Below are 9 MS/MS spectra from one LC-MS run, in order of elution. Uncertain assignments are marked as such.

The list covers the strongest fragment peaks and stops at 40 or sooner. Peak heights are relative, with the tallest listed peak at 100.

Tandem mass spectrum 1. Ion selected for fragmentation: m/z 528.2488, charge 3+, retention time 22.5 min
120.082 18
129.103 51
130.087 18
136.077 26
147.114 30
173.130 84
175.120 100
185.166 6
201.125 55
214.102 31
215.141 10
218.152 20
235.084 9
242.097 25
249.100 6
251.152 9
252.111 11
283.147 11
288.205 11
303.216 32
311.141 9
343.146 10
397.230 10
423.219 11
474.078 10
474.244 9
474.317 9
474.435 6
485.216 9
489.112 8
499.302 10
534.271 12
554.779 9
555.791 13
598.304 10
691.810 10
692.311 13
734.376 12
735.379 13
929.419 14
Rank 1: not identified

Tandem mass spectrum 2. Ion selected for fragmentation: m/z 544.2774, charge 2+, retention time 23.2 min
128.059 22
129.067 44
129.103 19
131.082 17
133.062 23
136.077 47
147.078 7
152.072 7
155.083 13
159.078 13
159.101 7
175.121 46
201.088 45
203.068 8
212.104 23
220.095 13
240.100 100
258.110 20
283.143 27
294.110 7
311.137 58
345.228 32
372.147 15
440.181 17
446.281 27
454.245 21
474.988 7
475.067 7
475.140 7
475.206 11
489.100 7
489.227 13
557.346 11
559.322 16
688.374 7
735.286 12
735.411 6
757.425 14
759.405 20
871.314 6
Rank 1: no reliable match

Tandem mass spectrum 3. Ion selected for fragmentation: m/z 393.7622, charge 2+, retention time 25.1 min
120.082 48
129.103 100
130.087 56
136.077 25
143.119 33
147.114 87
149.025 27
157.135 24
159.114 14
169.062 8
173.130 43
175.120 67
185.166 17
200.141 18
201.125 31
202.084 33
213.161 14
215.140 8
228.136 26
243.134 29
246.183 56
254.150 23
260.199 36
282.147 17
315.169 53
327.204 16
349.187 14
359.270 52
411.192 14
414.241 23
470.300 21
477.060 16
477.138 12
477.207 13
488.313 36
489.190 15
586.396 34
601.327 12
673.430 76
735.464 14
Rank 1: LSNIVLK (90%)
Intensity explained: 48%
Fragment ions:
  129.103 y1-H2O
  130.087 y1-NH3
  147.114 y1
  173.130 a2
  201.125 b2
  260.199 y2
  315.169 b3
  327.204 int. NIV
  359.270 y3
  414.241 int. SNIV
  586.396 y5
  673.430 y6

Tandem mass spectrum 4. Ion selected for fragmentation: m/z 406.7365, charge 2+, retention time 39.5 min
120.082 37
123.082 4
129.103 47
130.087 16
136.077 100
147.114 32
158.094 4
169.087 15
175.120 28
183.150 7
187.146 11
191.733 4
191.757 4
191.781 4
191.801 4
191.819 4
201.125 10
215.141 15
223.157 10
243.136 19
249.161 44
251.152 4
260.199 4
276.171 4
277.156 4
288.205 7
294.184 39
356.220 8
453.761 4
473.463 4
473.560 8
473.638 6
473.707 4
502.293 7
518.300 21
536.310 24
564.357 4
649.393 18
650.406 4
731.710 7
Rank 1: not identified

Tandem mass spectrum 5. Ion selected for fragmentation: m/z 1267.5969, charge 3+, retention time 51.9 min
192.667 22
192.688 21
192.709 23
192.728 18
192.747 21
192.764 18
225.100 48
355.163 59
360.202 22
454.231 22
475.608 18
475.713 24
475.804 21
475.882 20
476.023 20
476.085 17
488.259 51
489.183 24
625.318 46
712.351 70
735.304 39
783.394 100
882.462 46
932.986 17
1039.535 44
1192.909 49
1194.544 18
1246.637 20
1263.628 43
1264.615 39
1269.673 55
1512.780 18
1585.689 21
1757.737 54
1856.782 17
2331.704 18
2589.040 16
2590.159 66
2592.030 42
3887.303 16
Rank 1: HSPPGPSFLNQTPAGEVVEVGDSDDEQEVASHQANR (90%)
Intensity explained: 45%; Protein match: Structure-specific endonuclease subunit SLX4 (SLX4, Q8IY92); Location: 1376-1411
Fragment ions:
  225.100 b2
  355.163 int. PAGE
  360.202 y3
  454.231 int. PAGEV
  488.259 y4
  625.318 y5
  712.351 y6
  783.394 y7
  882.462 y8
  1263.628 b12
  1585.689 y14
  1757.737 y16
  1856.782 y17

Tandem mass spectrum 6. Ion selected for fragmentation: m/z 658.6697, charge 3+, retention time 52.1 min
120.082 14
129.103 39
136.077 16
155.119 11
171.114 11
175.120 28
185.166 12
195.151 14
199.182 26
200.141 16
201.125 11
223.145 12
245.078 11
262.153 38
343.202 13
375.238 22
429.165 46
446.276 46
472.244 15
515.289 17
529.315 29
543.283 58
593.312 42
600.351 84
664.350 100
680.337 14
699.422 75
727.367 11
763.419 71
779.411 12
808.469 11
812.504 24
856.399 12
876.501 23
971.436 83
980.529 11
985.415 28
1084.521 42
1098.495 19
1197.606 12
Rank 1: none found

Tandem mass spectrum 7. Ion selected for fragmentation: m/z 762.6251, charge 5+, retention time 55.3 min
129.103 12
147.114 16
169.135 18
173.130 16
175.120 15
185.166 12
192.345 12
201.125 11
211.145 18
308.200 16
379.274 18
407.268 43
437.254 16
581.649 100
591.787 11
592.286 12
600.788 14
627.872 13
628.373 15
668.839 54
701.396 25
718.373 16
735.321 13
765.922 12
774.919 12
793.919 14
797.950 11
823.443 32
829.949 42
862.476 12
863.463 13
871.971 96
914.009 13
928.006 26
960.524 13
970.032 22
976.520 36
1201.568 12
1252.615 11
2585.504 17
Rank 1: LVPPLVPQRPAQGLM(ox)QEPVPPLVPPEHSELSERR (60%)
Fragment ions:
  173.130 int. LS-CO
  175.120 y1
  185.166 a2
  201.125 int. LS
  211.145 int. PL
  308.200 int. PPL
  379.274 a4
  407.268 b4
  581.649 y15 3+
  668.839 y11 2+
  718.373 y12 2+
  774.919 y13 2+
  823.443 y14 2+
  863.463 y15-NH3 2+
  871.971 y15 2+
  970.032 y17 2+

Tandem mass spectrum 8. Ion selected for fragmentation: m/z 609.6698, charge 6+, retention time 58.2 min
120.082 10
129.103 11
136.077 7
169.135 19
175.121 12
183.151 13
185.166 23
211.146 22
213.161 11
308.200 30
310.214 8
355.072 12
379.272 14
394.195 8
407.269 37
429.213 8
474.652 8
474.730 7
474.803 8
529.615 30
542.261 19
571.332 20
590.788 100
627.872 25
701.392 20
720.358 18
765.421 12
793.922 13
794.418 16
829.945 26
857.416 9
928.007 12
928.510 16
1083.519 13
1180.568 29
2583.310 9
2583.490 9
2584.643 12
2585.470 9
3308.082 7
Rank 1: LVPPLVPQRPAQGLM(ox)QEPVPPLVPPEHSELSER (90%)
Intensity explained: 63%; Protein match: Structure-specific endonuclease subunit SLX4 (SLX4, Q8IY92); Location: 550-582
Fragment ions:
  175.121 y1
  183.151 int. PL-CO
  185.166 a2
  211.146 int. PL
  213.161 b2
  308.200 int. PPL
  310.214 b3
  379.272 a4
  394.195 y10 3+
  407.269 b4
  429.213 y7 2+
  529.615 y14 3+
  542.261 y9 2+
  590.788 y10 2+
  720.358 y6
  793.922 y14 2+
  794.418 y14 2+ iso1
  857.416 y7
  1083.519 y9
  1180.568 y10

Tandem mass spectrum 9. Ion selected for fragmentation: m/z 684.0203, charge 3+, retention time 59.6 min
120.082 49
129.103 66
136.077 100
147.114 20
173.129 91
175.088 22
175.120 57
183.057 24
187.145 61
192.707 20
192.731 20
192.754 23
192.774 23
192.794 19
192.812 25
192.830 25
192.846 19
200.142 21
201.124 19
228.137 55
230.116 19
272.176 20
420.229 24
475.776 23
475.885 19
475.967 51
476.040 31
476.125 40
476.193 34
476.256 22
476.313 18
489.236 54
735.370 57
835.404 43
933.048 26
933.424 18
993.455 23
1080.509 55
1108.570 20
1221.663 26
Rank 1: none found

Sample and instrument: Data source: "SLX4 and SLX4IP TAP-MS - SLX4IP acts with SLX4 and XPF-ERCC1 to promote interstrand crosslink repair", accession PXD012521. Organism: Homo sapiens. Tandem affinity purification–mass spectrometry was used to identify interaction partners of SLX4IP and SLX4 in interstrand crosslink repair. HEK293T cells stably expressed SFB-tagged SLX4IP (C-terminal tag) or SLX4 (N- or C-terminal tag), either untreated or treated with mitomycin C; one purification per condition. Sample conditions: strain: HEK293T; material: cells; treatment: mitomycin C; dose: 100 ng/ml; time: 24 h; extract: tandem affinity purification (streptavidin and S-protein beads). Peptides were produced with trypsin as the protease. Instrument: Q Exactive (fragmentation by HCD).